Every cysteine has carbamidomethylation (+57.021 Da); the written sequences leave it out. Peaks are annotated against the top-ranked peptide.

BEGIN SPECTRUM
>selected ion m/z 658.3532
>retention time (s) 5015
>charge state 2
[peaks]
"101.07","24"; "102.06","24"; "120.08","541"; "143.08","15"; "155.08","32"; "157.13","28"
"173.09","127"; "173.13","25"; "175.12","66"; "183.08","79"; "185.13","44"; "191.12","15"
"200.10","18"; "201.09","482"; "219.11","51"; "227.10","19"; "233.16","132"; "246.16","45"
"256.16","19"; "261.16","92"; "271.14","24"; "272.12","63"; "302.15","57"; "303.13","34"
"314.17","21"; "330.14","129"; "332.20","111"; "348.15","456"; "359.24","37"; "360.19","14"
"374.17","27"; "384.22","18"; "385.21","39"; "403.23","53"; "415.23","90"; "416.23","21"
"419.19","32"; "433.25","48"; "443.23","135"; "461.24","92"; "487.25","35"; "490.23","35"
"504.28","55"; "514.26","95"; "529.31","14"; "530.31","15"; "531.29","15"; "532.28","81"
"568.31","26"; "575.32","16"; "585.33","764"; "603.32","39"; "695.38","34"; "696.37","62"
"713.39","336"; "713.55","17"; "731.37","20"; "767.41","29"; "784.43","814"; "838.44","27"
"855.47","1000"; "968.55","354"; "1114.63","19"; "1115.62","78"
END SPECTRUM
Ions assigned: 175.12 y1; 246.16 y2; 359.24 y3; 585.33 y5; 713.39 y6; 784.43 y7; 855.47 y8; 968.55 y9; 1115.62 y10; 201.09 b2; 348.15 b3; 461.24 b4; 532.28 b5; 603.32 b6; 731.37 b7; 568.31 y5-NH3; 695.38 y6-H2O; 696.37 y6-NH3; 767.41 y7-NH3; 838.44 y8-NH3; 183.08 b2-H2O; 330.14 b3-H2O; 443.23 b4-H2O; 514.26 b5-H2O; 102.06 a1; 173.09 a2; 433.25 a4; 504.28 a5; 575.32 a6; 143.08 internal AA; 157.13 internal LA-CO; 185.13 internal LA; 191.12 internal AF-CO; 200.10 internal AQ; 219.11 internal AF; 227.10 internal PE; 233.16 internal FL-CO; 256.16 internal LAA; 261.16 internal FL; 271.14 internal AAQ; 314.17 internal ELA; 332.20 internal AFL; 384.22 internal LAAQ; 403.23 internal AFLA; 101.07 immonium Q; 120.08 immonium F
Top candidate: EAFLAAQPELAR
Conf.: almost certain, 99%
PTMs: none; Molecular formula: C59H94N16O18; Cleavages seen: 9 of 11; Precursor neutral mass: 1314.692 Da

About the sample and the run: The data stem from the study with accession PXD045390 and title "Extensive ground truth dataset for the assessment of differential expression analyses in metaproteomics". Protease for the digest: trypsin. Spectra were acquired by HCD fragmentation; the instrument was Orbitrap Exploris 480.